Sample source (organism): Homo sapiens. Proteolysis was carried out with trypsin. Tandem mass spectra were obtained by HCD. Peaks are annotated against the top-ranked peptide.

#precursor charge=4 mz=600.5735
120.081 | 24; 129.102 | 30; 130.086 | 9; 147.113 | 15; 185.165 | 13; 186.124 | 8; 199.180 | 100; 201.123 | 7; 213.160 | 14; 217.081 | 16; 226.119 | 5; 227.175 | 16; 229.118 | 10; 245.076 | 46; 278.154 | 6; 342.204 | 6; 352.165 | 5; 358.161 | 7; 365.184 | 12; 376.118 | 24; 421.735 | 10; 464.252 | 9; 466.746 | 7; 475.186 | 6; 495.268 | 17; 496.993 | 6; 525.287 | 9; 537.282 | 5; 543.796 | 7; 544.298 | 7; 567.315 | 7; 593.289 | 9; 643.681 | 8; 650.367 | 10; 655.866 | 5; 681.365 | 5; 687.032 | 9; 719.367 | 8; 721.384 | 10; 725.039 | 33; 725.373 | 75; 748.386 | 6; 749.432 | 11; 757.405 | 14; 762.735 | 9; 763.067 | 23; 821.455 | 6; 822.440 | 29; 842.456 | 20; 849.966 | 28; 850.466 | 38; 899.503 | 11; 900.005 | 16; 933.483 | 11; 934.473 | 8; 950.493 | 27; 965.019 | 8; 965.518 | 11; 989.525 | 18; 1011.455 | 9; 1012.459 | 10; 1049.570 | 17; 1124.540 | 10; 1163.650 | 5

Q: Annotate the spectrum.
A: 147.11 y1 +K, 278.15 y2 +M, 365.18 y3 +S, 464.25 y4 +V, 593.29 y5 +E, 721.38 y6 +K, 822.44 y7 +T, 950.49 y8 +Q, 1049.57 y9 +V, 525.29 y9(2+), 757.41 y13(2+), 821.46 y14(2+) +K, 849.97 y15(2+) +G, 899.50 y16(2+) +V, 965.02 y17(2+) +M, 643.68 y17(3+), 725.04 y19(3+) +DE, 762.74 y20(3+) +I, 227.18 b2 +LI, 342.20 b3 +D, 129.10 y1-18, 130.09 y1-17, 933.48 y8-17, 466.75 y8-18(2+), 199.18 a2, 185.17 LV-28 internal, 186.12 GK internal, 201.12 ID-28 internal, 213.16 LV internal, 217.08 DE-28 internal, 229.12 ID internal, 245.08 DE internal, 352.17 GFF internal, 358.16 IDE internal, 376.12 DEM internal, 475.19 DEMV internal, 120.08 immonium F, 725.37 y19(3+) isotope, 763.07 y20(3+) isotope, 850.47 y15(2+) isotope, 900.01 y16(2+) isotope, 965.52 y17(2+) isotope

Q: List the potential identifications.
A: LIDEMVGKGFFLVQTKEVSMK, secure, 99%

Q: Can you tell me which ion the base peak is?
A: m/z 199.180 is assigned as a2, that is, the first 2 residues (LI), charge 1+, minus CO.

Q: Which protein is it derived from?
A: Protein XRP2 (RP2, O75695), residues 253 to 273.